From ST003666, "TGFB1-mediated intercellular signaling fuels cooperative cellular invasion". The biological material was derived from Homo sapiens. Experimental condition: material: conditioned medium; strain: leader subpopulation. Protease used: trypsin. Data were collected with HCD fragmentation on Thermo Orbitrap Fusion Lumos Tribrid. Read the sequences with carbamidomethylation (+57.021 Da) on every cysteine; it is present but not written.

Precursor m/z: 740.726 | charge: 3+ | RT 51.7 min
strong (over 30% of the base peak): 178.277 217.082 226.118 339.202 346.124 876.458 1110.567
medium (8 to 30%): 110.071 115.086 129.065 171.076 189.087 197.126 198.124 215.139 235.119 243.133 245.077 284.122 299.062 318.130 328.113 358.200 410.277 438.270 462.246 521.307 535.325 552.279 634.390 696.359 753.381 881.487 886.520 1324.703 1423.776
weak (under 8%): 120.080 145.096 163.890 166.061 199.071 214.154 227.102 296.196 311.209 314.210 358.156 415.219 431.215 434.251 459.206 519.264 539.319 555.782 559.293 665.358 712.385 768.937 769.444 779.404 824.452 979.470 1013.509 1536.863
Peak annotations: 358.200 is y3 +PEI, 415.219 is y4 +G, 552.279 is y5 +H, 665.358 is y6 +L, 779.404 is y7 +N, 876.458 is y8 +P, 1013.509 is y9 +H, 1110.567 is y10 +P, 555.782 is y10++, 1324.703 is y12 +TL, 1423.776 is y13 +V, 712.385 is y13++, 1536.863 is y14 +L, 768.937 is y14++, 881.487 is y16++ +PQ, 217.082 is b2 +TD, 346.124 is b3 +E, 459.206 is b4 +L, 243.133 is y2-H2O, 824.452 is y15-NH3++, 199.071 is b2-H2O, 328.113 is b3-H2O, 189.087 is a2, 318.130 is a3, 431.215 is a4, 197.126 is internal-TL-H2O, 198.124 is internal-PQ-CO, 215.139 is internal-TL, 226.118 is internal-PQ, 227.102 is internal-PE, 235.119 is internal-PH, 245.077 is internal-DE, 284.122 is internal-GPE, 296.196 is internal-LVT-H2O, 314.210 is internal-LVT, 339.202 is internal-LPQ, 438.270 is internal-PQLV, 462.246 is internal-HPNL, 519.264 is internal-PNLHG, 539.319 is internal-PQLVT, 696.359 is internal-PHPNLH, 110.071 is imm. H, 769.444 is y14++ iso1
Peptide: TDELPQLVTLPHPNLHGPEI
Posterior probability: 99%
Also possible: none close
Modified residues: none
Bonds covered: 14 of 19
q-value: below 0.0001
Organism: Homo sapiens
Measured neutral mass: 2219.156 Da
Termini: one end was not made by the enzyme